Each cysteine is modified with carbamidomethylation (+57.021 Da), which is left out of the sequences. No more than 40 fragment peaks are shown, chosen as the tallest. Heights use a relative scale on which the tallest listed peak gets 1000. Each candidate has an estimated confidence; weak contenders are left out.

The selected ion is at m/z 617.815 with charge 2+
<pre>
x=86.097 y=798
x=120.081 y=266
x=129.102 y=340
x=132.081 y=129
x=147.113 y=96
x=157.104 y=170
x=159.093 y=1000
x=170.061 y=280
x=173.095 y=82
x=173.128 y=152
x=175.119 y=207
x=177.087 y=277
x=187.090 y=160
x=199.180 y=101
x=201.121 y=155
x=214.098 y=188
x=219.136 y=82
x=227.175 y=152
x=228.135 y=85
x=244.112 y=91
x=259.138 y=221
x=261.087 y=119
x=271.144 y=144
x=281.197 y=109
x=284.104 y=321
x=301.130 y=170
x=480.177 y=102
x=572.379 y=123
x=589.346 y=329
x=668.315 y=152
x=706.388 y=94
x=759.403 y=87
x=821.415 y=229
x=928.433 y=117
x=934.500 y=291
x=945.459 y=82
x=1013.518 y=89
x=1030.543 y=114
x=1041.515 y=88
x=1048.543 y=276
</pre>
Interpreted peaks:
177.087  y2
706.388  y6
821.415  y7
934.500  y8
1048.543  y9
301.130  b2
945.459  b7
284.104  b2-NH3
668.315  b5-NH3
928.433  b7-NH3
1041.515  b8-NH3
228.135  internal-NI
86.097  immonium L/I
159.093  immonium W
Shortlist:
1. WNIDRPYLTG: 0.99
PTMs: none | Chemical formula: C57H83N15O16 | Calculated mass: 1233.6142 Da | Matched intensity: 49% | Protein match: Gamma-tubulin complex component (LOC112286005, A0A2K1K833) | Measured neutral mass: 1233.615 Da

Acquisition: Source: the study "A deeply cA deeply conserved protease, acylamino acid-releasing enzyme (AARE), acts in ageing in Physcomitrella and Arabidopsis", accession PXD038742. Sample details: organism: Physcomitrella patens. Proteins were digested with trypsin. Measured on Q Exactive.